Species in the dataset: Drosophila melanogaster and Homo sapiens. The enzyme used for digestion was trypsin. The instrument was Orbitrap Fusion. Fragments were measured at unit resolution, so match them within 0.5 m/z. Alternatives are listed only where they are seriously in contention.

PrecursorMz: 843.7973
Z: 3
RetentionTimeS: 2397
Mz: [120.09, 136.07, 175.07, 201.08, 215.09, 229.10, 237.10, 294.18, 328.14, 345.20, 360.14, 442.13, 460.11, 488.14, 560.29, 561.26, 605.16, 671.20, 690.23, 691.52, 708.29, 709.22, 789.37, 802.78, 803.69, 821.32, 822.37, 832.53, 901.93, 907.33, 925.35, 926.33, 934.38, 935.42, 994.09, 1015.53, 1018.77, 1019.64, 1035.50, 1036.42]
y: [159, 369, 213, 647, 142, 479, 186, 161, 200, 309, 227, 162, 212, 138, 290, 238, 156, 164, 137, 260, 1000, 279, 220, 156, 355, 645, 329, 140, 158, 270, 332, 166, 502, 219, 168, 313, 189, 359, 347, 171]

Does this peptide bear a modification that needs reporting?
Nope.

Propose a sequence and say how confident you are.
  VHPLVDYTPPVYITLLFTDLGR: confident, 99%

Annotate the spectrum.
175.07 is y1 +R | 345.20 is y3 +LG | 460.11 is y4 +D | 708.29 is y6 +FT | 821.32 is y7 +L | 934.38 is y8 +L | 1035.50 is y9 +T | 802.78 is y14++ | 237.10 is b2 +VH | 925.35 is b8 | 560.29 is b10++ +PP | 691.52 is b12++ +VY | 328.14 is y3-NH3 | 442.13 is y4-H2O | 690.23 is y6-H2O | 907.33 is b8-H2O | 789.37 is b14-H2O++ | 215.09 is y2-NH3 or b4-H2O++ | 120.09 is imm. F | 136.07 is imm. Y | 709.22 is y6 M+1 | 822.37 is y7 M+1 | 926.33 is b8 M+1 | 935.42 is y8 M+1 | 1036.42 is y9 M+1